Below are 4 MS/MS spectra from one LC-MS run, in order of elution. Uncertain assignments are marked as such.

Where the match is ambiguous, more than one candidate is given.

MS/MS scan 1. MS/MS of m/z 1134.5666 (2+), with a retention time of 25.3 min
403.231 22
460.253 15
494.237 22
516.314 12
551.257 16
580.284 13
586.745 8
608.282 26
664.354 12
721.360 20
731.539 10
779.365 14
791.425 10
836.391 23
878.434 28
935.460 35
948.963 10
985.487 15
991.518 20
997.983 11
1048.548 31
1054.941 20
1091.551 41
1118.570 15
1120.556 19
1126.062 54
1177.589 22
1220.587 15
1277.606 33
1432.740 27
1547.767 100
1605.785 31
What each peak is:
mz,ion
403.231,y4
516.314,y5 +I
1091.551,y10
1220.587,y11 +E
1432.740,y13 +VL
1547.767,y14 +D
494.237,b4
608.282,b5 +N
721.360,b6 +I
836.391,b7 +D
935.460,b8 +V
1048.548,b9 +L
1177.589,b10 +E
580.284,b10-H2O 2+
1126.062,precursor-NH3 2+
551.257,E(+57.02)HNI internal
Sequence: LGE(+57.02)HNIDVLEGNEQFINAAK
Confidence: outside chance
Competing matches: LGEH(+57.02)NIDVLEGNEQFINAAK - outside chance
The peaks do not settle the modification site.
Observed mass: 2267.119 Da

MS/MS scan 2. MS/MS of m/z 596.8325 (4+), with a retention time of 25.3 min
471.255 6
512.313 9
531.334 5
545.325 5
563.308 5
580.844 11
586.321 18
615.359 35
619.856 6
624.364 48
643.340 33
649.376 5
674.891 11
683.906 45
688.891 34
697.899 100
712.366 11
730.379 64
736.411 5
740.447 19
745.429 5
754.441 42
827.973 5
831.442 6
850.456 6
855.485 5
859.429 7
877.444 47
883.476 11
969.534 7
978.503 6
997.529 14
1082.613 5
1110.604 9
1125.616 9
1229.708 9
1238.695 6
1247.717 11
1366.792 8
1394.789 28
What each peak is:
mz,ion
586.321,y6
643.340,y7 +G
730.379,y8 +S
877.444,y9 +F
831.442,y16 2+
512.313,b5
545.325,b10 2+
580.844,b11 2+ +A
1247.717,b12 +S
624.364,b12 2+
1394.789,b13 +F
697.899,b13 2+
754.441,b14 2+ +I
827.973,b15 2+ +F
471.255,y5-H2O
712.366,y8-H2O
859.429,y9-H2O
1229.708,b12-H2O
615.359,b12-H2O 2+
688.891,b13-H2O 2+
745.429,b14-H2O 2+
1110.604,b22-H2O 2+
1366.792,a13
649.376,PNRPIA internal
Sequence: VGLKNPNRPIASFIFSGPT(+27.99)GVGK
Confidence: outside chance
Observed mass: 2383.301 Da

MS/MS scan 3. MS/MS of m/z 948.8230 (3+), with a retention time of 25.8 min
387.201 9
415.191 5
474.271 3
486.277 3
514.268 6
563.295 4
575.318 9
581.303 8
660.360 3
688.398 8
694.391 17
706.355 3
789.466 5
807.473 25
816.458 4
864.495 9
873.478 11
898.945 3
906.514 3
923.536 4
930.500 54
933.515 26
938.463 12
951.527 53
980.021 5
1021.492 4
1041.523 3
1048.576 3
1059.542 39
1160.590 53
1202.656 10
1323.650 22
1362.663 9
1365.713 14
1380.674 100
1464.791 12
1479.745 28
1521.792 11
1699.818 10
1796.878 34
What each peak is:
mz,ion
474.271,y4
575.318,y5 +T
688.398,y6 +L
816.458,y7 +Q
873.478,y8 +G
930.500,y9 +G
1059.542,y10 +E
1160.590,y11 +T
1323.650,y12 +Y
1380.674,y13 +G
1479.745,y14 +V
1699.818,y16 +GY
1796.878,y17 +P
898.945,y17 2+
581.303,b5
694.391,b6 +L
807.473,b7 +I
864.495,b8 +G
951.527,b9 +S
1048.576,b10 +P
1202.656,b12 +PG
1365.713,b13 +Y
1464.791,b14 +V
1521.792,b15 +G
1041.523,y10-H2O
1362.663,y13-H2O
938.463,y18-H2O 2+
563.295,b5-H2O
789.466,b7-H2O
933.515,b9-H2O
923.536,a9
514.268,PPGYV internal
Sequence: HTVSK(+27.99)LIGSPPGYVGYTEGGQLTEAVR
Confidence: probable
Modified residues: formylation on K5; Observed mass: 2843.447 Da

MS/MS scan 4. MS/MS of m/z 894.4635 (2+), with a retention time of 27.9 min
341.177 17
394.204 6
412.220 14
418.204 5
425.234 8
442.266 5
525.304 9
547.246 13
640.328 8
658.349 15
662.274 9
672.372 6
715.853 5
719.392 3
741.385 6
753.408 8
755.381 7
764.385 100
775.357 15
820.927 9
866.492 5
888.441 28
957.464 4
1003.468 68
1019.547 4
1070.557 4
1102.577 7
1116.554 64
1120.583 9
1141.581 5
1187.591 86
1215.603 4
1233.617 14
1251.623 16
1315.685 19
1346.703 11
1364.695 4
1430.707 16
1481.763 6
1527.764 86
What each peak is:
mz,ion
418.204,y4
547.246,y5 +E
662.274,y6 +D
775.357,y7 +I
888.441,y8 +L
1003.468,y9 +D
1116.554,y10 +I
1187.591,y11 +A
1315.685,y12 +K
658.349,y12 2+
1430.707,y13 +D
715.853,y13 2+
1527.764,y14 +P
764.385,y14 2+
820.927,y15 2+ +L
672.372,b6
755.381,y14-H2O 2+
1481.763,b14-NH3
741.385,b14-NH3 2+
412.220,PDKA internal
525.304,PDKAI internal
640.328,PDKAID internal
Sequence: FLPDKAIDLIDEAGS(+27.99)R
Confidence: probable
Modified residues: formylation on S15; Observed mass: 1786.912 Da

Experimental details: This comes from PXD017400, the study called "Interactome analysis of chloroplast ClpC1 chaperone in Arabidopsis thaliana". Sample origin: Arabidopsis thaliana. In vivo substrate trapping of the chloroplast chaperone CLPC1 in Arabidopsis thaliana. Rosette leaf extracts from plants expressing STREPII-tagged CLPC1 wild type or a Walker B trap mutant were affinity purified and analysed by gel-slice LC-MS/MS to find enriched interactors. Sample conditions: material: rosette leaf, StrepTactin affinity eluate. Protease for the digest: trypsin. The instrument used was Q Exactive.